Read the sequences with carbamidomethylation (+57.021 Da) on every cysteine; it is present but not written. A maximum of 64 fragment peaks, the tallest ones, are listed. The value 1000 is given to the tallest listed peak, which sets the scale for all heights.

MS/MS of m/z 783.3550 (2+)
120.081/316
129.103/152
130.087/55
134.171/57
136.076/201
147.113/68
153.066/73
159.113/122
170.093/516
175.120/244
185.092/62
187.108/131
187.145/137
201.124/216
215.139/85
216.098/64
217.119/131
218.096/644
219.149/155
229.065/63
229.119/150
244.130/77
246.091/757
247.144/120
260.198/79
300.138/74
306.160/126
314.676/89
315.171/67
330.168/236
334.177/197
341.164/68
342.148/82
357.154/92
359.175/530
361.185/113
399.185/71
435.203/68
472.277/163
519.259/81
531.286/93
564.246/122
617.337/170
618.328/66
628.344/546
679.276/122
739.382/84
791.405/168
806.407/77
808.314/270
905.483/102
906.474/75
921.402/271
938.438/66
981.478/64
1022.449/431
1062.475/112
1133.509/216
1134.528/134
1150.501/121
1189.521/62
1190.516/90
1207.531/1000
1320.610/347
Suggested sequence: NMLGQTLEDEEMR
Chance of being right: 99%
Monoisotopic mass: 1564.6861 Da; Mass error: +5.9 ppm; Bonds covered: 11 of 12; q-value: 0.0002; Protein's organism: Nematostella vectensis; Measured neutral mass: 1564.695 Da
What each peak is: {"y1": 175.12, "internal-TL-CO": 187.15, "internal-TL": 215.14, "a2": 218.10, "b2-NH3": 229.07, "b2": 246.09, "y2": 306.16, "b3-H2O": 341.16, "b3-NH3": 342.15, "b3": 359.18, "y3": 435.20, "y4": 564.25, "y5": 679.28, "y6": 808.31, "y7": 921.40, "y8": 1022.45, "y9": 1150.50, "y10-H2O": 1189.52, "y10-H2O isotope": 1190.52, "y10": 1207.53, "y11": 1320.61}

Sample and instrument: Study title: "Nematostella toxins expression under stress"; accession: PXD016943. Organism: Nematostella vectensis. The sample: material: whole polyps (3 females pooled); strain: North Carolina population; treatment: control (20 °C, normal conditions). Digested with trypsin. The fragmentation method was HCD, and the measurements were made on Q Exactive.